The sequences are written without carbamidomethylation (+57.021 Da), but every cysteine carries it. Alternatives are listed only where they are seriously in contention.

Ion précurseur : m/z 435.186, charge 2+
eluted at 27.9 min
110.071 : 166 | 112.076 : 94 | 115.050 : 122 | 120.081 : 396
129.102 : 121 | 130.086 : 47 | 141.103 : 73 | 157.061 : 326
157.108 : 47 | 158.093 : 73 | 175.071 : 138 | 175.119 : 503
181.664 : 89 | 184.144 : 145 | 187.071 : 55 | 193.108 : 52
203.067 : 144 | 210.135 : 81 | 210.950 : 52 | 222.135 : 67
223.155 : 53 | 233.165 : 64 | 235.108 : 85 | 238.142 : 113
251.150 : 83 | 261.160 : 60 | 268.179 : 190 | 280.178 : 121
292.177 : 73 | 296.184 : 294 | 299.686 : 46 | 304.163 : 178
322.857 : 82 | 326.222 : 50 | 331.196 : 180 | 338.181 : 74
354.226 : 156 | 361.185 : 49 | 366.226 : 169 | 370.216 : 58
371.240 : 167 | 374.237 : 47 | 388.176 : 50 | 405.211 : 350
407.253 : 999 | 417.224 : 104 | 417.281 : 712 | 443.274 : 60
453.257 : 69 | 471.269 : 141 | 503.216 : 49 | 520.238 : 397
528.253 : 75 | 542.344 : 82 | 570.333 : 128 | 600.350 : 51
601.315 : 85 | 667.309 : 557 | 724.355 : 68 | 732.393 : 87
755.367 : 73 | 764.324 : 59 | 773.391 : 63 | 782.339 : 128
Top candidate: SDFDTER [99%]
Modified residues: none
Chemical formula: C35H52N10O16
Theoretical neutral mass: 868.3563 Da
Matched intensity: 32%
Protein match: Possible exported protein (Rv1761c, O06796)
Organism: Mycobacterium tuberculosis
Neutral mass: 868.357 Da
Order not shown by the fragments: none
Ions assigned:
110.071 : 166 <unknown> | 112.076 : 94 <unknown> | 115.050 : 122 <unknown> | 120.081 : 396 <immonium F>
129.102 : 121 <unknown> | 130.086 : 47 <unknown> | 141.103 : 73 <unknown> | 157.061 : 326 <unknown>
157.108 : 47 <y1-H2O> | 158.093 : 73 <y1-NH3> | 175.071 : 138 <a2> | 175.119 : 503 <y1>
181.664 : 89 <unknown> | 184.144 : 145 <unknown> | 187.071 : 55 <unknown> | 193.108 : 52 <unknown>
203.067 : 144 <b2> | 210.135 : 81 <unknown> | 210.950 : 52 <unknown> | 222.135 : 67 <unknown>
223.155 : 53 <unknown> | 233.165 : 64 <unknown> | 235.108 : 85 <unknown> | 238.142 : 113 <unknown>
251.150 : 83 <unknown> | 261.160 : 60 <unknown> | 268.179 : 190 <unknown> | 280.178 : 121 <unknown>
292.177 : 73 <unknown> | 296.184 : 294 <unknown> | 299.686 : 46 <unknown> | 304.163 : 178 <y2>
322.857 : 82 <unknown> | 326.222 : 50 <unknown> | 331.196 : 180 <unknown> | 338.181 : 74 <unknown>
354.226 : 156 <unknown> | 361.185 : 49 <unknown> | 366.226 : 169 <unknown> | 370.216 : 58 <unknown>
371.240 : 167 <unknown> | 374.237 : 47 <unknown> | 388.176 : 50 <unknown> | 405.211 : 350 <y3>
407.253 : 999 <unknown> | 417.224 : 104 <unknown> | 417.281 : 712 <unknown> | 443.274 : 60 <unknown>
453.257 : 69 <unknown> | 471.269 : 141 <unknown> | 503.216 : 49 <y4-NH3> | 520.238 : 397 <y4>
528.253 : 75 <unknown> | 542.344 : 82 <unknown> | 570.333 : 128 <unknown> | 600.350 : 51 <unknown>
601.315 : 85 <unknown> | 667.309 : 557 <y5> | 724.355 : 68 <unknown> | 732.393 : 87 <unknown>
755.367 : 73 <unknown> | 764.324 : 59 <y6-H2O> | 773.391 : 63 <unknown> | 782.339 : 128 <y6>

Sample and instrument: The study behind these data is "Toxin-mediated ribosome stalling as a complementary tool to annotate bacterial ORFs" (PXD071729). The sample was prepared from Mycobacterium tuberculosis H37Rv. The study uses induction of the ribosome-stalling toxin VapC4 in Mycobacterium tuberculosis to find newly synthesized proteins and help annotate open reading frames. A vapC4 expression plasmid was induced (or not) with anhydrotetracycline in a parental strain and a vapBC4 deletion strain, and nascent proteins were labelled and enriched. Cleaved with trypsin. The measurements were made on Orbitrap Eclipse.